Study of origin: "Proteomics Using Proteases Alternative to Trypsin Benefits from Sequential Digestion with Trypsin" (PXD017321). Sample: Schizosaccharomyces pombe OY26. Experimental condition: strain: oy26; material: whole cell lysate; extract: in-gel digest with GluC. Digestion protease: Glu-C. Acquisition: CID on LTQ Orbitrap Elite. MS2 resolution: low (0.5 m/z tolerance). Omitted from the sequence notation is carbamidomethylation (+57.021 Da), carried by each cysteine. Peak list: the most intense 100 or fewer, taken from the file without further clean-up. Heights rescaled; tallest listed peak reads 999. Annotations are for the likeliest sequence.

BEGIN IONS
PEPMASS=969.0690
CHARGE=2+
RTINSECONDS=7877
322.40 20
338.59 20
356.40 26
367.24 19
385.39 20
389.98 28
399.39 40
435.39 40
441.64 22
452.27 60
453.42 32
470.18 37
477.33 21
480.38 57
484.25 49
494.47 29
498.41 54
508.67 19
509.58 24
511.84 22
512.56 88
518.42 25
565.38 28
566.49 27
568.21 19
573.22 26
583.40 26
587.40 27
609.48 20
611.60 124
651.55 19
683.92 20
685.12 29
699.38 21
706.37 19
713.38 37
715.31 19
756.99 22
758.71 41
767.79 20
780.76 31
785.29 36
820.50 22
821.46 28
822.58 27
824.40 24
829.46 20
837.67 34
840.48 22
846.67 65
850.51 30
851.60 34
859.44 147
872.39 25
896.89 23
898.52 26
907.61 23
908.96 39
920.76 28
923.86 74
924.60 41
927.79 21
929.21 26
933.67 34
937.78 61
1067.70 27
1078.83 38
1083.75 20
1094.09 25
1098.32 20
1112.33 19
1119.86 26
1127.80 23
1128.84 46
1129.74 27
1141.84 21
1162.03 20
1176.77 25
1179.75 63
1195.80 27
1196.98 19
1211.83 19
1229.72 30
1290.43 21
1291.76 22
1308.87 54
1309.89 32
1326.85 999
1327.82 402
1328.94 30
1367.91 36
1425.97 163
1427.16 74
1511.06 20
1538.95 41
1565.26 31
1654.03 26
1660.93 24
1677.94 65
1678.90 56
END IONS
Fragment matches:
- 758.71: y7
- 859.44: y8 +T
- 1128.84: y11 +GVI
- 1229.72: y12 +T
- 1326.85: y13 +P
- 1425.97: y14 +V
- 1538.95: y15 +I
- 1654.03: y16 +D
- 399.39: b4
- 512.56: b5 +I
- 611.60: b6 +V
- 1078.83: b11
- 1179.75: b12 +T
- 1677.94: b17
- 356.40: y3-NH3
- 1211.83: y12-H2O
- 1308.87: y13-H2O
- 494.47: b5-H2O
- 1129.74: y11 13C
- 1327.82: y13 13C
- 1427.16: y14 13C
- 1678.90: b17 13C
Interpretation: GILDIVPTGVITGDNVLKL
Match confidence: high, 99%
Formula: C88H153N21O27
Theoretical neutral mass: 1936.1245 Da
Cleavages seen: 9 of 18
From protein: Fructose-bisphosphate aldolase (fba1, P36580)
Position in protein: 2-20
Protein's organism: Schizosaccharomyces pombe
Neutral mass: 1936.123 Da
Order taken from the database: G1-L3, G9-I11, G13-L17, K18-L19